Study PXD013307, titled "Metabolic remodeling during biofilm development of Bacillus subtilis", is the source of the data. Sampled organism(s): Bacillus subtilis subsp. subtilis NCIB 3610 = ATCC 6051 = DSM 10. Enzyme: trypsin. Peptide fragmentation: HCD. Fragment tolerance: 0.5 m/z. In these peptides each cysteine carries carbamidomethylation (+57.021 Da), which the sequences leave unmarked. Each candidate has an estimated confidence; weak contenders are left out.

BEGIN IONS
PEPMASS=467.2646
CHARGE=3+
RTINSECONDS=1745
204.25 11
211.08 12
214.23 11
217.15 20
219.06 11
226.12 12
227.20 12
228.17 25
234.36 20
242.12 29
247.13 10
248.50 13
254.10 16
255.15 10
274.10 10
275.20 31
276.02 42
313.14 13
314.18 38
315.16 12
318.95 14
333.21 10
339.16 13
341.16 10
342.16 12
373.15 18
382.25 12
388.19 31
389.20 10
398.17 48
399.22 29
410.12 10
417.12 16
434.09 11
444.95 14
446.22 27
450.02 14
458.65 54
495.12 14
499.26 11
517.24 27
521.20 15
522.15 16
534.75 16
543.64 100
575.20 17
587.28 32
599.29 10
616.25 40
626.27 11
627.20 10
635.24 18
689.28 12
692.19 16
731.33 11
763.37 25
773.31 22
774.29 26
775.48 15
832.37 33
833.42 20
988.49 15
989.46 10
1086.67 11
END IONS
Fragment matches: 275.20: y2; 388.19: y3; 616.25: y5; 731.33: y6; 832.37: y7; 417.12: y7++; 988.49: y9; 543.64: y10++; 587.28: y11++; 228.17: b2; 599.29: y5-NH3; 211.08: b2-NH3; 389.20: y3 iso1; 833.42: y7 iso1; 989.46: y9 iso1
Leading candidate: INSPGVTDEVLKK
Estimated probability: 50%
Runners-up: LNSPGVTDEVLKK (50%)